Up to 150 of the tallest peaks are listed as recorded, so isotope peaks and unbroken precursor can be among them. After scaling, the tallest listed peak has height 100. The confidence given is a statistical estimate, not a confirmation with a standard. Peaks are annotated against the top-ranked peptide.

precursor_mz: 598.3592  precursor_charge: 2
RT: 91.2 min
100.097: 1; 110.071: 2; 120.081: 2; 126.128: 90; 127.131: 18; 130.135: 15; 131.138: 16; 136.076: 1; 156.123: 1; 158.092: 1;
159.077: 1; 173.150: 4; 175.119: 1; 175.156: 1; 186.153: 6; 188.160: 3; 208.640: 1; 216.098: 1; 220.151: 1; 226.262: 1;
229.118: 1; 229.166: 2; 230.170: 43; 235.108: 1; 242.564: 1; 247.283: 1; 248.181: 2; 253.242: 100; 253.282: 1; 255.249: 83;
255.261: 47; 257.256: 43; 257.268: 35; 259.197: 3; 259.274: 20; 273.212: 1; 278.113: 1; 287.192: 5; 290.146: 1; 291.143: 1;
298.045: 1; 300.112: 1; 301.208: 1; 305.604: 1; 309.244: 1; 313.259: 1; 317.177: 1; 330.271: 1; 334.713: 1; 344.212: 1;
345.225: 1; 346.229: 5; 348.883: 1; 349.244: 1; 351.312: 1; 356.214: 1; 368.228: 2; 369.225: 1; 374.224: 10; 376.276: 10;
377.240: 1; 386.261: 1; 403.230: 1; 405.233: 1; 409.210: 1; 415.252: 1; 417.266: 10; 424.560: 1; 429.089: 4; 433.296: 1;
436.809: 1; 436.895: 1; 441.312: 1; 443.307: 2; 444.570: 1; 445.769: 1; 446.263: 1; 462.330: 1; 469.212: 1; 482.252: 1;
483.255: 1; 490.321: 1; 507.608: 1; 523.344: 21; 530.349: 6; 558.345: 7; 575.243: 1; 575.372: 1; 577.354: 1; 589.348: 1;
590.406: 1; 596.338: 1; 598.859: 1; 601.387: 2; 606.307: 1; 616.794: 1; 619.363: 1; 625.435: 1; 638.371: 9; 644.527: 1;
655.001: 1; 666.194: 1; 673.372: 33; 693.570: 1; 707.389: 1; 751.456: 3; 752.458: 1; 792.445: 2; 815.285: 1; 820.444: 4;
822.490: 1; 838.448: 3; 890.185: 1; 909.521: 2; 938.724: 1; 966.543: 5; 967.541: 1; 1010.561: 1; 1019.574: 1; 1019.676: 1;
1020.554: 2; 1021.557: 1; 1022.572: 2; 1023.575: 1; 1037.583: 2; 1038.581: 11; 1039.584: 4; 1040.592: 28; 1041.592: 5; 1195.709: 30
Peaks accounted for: imm. F (120.081), tag reporter (126.128), tag reporter (127.131), tag reporter (130.135), tag reporter (131.138), tag ion (230.170), a1 (259.197), b1 (287.192), a2 (346.229), b2-H2O (356.214), b2 (374.224), y1 (376.276), a3 (417.266), y6-H2O++ (446.263), y2 (523.344), a4 (530.349), b4 (558.345), precursor-H2O++ (589.348), y3 (638.371), b5 (673.372), y4 (751.456), y4 isotope (752.458), a6 (792.445), b6 (820.444), y5 (822.490), y6 (909.521), precursor (1195.709)
Top candidate: (+229.16)-GSAIDFK(+229.16)
P(correct): 99%
Could also be: nothing close
Modified residues: a TMT 6/10/11-plex tag on the N-terminus and a TMT 6/10/11-plex tag on K7; Elemental formula: C49[13C]8H92N10[15N]2O15; Precursor mass error: +2.0 ppm; Backbone bonds with an ion: 6 of 6; Source protein: Carbonic anhydrase (A0A3Q2E7X8); Protein positions: 172-178; Organism: Cyprinodon variegatus; Precursor neutral mass: 1194.704 Da

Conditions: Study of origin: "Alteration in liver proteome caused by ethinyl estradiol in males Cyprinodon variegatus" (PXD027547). This sample is of Cyprinodon variegatus origin. The sample: run type: fraction series; material: liver; sex: male; TMT mix: 5 ethinyl estradiol 100 ng/L pools and 5 solvent control (DMSO) pools; time: 7 days exposure. Proteins were cut into peptides with trypsin. The spectra were recorded on LTQ Orbitrap Elite.